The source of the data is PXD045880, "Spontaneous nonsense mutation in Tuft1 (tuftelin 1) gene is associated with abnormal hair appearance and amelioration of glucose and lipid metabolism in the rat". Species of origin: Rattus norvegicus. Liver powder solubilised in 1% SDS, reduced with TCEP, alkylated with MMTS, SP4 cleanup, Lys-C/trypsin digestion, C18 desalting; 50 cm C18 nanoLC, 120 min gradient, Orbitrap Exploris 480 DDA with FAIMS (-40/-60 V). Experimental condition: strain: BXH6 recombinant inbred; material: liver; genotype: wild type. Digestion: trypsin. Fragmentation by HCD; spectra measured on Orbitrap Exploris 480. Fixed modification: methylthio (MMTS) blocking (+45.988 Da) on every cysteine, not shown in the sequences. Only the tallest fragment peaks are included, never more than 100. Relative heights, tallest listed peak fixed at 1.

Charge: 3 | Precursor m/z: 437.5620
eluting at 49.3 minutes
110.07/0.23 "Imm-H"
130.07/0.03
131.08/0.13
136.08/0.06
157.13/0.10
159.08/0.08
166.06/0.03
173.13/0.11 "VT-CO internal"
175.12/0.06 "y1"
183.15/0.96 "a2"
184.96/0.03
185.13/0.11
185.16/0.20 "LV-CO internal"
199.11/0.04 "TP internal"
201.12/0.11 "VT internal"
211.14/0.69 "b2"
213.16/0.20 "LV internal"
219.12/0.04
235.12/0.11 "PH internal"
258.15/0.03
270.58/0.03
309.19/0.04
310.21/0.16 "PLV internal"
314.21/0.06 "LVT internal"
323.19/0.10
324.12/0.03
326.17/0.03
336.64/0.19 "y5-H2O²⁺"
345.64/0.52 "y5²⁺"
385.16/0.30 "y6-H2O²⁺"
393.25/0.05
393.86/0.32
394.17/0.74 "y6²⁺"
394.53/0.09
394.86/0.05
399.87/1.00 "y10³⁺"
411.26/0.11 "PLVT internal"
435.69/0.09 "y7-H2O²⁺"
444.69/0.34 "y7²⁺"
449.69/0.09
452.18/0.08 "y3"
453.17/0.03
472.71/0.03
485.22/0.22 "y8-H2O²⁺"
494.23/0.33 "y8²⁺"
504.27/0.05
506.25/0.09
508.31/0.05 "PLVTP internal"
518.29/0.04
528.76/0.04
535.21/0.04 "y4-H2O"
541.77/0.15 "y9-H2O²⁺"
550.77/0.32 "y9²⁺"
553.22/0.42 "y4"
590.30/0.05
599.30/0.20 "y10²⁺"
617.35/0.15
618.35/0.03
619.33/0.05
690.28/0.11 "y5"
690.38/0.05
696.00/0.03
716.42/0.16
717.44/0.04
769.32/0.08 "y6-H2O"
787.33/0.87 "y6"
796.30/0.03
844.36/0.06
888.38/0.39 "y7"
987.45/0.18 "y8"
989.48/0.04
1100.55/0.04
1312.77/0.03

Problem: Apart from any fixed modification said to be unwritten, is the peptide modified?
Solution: Nope.

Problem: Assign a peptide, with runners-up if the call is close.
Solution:
#1 LPLVTPHTQCR (confidence 99%)